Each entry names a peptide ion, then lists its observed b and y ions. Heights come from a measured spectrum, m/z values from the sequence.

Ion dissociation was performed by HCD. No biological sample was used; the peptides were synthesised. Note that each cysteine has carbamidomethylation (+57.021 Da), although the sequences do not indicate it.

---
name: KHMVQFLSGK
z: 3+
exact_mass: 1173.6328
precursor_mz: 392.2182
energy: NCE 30
mz: [147.113, 199.104, 202.629, 204.134, 248.639, 266.161, 276.163, 291.166, 312.668, 397.202, 404.250, 496.270, 551.319, 624.329, 679.377, 771.397]
intensity: [30, 1, 2, 37, 4, 17, 2, 100, 1, 22, 43, 9, 32, 9, 5, 5]
ion: ["y1", "b3++", "y4++", "y2", "b4++", "b2", "y5++", "y3", "b5++", "b3", "y4", "b4", "y5", "b5", "y6", "b6"]

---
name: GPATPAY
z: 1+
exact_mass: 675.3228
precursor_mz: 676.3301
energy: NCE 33
mz: [155.081, 182.081, 226.119, 253.118, 327.166, 350.171, 451.219, 495.256, 619.309]
intensity: [14, 5, 17, 11, 23, 100, 11, 3, 1]
ion: ["b2", "y1", "b3", "y2", "b4", "y3", "y4", "b6", "y6"]

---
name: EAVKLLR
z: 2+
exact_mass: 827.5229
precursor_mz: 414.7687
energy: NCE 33
mz: [175.119, 201.087, 265.195, 288.203, 300.155, 314.729, 350.247, 401.287, 529.382, 541.334, 628.450, 699.488]
intensity: [34, 28, 17, 29, 1, 14, 13, 86, 100, 1, 41, 7]
ion: ["y1", "b2", "y4++", "y2", "b3", "y5++", "y6++", "y3", "y4", "b5", "y5", "y6"]

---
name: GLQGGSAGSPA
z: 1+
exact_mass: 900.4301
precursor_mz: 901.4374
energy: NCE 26
mz: [171.113, 187.108, 274.140, 299.171, 331.161, 356.193, 402.198, 413.214, 489.230, 500.246, 546.252, 571.283, 603.273, 628.305, 715.337, 731.332, 812.390]
intensity: [1, 25, 4, 7, 1, 5, 4, 5, 7, 16, 6, 24, 13, 22, 100, 13, 4]
ion: ["b2", "y2", "y3", "b3", "y4", "b4", "y5", "b5", "y6", "b6", "y7", "b7", "y8", "b8", "b9", "y9", "b10"]

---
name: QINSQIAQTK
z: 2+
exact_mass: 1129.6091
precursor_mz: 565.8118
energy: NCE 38
mz: [147.113, 242.150, 248.160, 356.193, 376.219, 443.225, 447.256, 560.340, 688.399, 775.431, 889.474, 1002.558]
intensity: [54, 20, 74, 7, 26, 23, 100, 57, 16, 30, 51, 5]
ion: ["y1", "b2", "y2", "b3", "y3", "b4", "y4", "y5", "y6", "y7", "y8", "y9"]

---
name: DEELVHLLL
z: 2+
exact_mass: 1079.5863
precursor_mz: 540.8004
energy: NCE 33
mz: [132.102, 245.077, 245.186, 358.270, 362.169, 374.119, 418.711, 487.203, 495.329, 586.272, 594.397, 707.481, 723.331, 949.499]
intensity: [41, 100, 14, 2, 11, 45, 4, 15, 31, 8, 16, 9, 41, 8]
ion: ["y1", "b2", "y2", "y3", "b6++", "b3", "b7++", "b4", "y4", "b5", "y5", "y6", "b6", "b8"]

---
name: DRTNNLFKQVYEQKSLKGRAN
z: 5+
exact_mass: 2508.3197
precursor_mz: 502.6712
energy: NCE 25
mz: [133.061, 301.138, 334.533, 357.680, 373.219, 417.220, 431.902, 437.267, 464.925, 487.226, 495.262, 501.296, 507.611, 545.315, 550.309, 559.291, 565.817, 588.972, 599.332, 601.269, 608.825, 637.027, 647.349, 675.041, 690.357, 696.883, 714.353, 745.432, 760.913, 861.421, 989.516]
intensity: [18, 15, 6, 6, 3, 18, 12, 9, 6, 12, 3, 24, 15, 3, 21, 32, 56, 6, 100, 50, 32, 15, 32, 6, 6, 9, 9, 3, 12, 9, 6]
ion: ["y1", "b5++", "y9+++", "b6++", "y7++", "y4", "y11+++", "y8++", "y12+++", "b4", "b8++", "y9++", "y13+++", "y5", "y14+++", "b9++", "y10++", "b14+++", "y15+++", "b5", "b10++", "y16+++", "y11++", "y17+++", "b11++", "y12++", "b6", "y7", "y13++", "b7", "b8"]

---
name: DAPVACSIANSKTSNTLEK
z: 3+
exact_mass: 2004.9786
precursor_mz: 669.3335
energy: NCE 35
mz: [147.113, 187.071, 276.155, 284.124, 383.193, 389.239, 454.230, 460.756, 490.287, 504.272, 561.293, 596.812, 604.330, 653.354, 691.362, 696.870, 776.885, 792.410, 812.404, 861.938, 910.465, 920.505, 1007.537, 1121.580, 1192.617]
intensity: [89, 41, 29, 31, 8, 11, 5, 3, 8, 4, 11, 17, 7, 15, 21, 24, 34, 43, 100, 31, 14, 14, 14, 19, 24]
ion: ["y1", "b2", "y2", "b3", "b4", "y3", "b5", "y8++", "y4", "y9++", "y10++", "y11++", "y5", "y12++", "y6", "y13++", "y14++", "y7", "y15++", "y16++", "y17++", "y8", "y9", "y10", "y11"]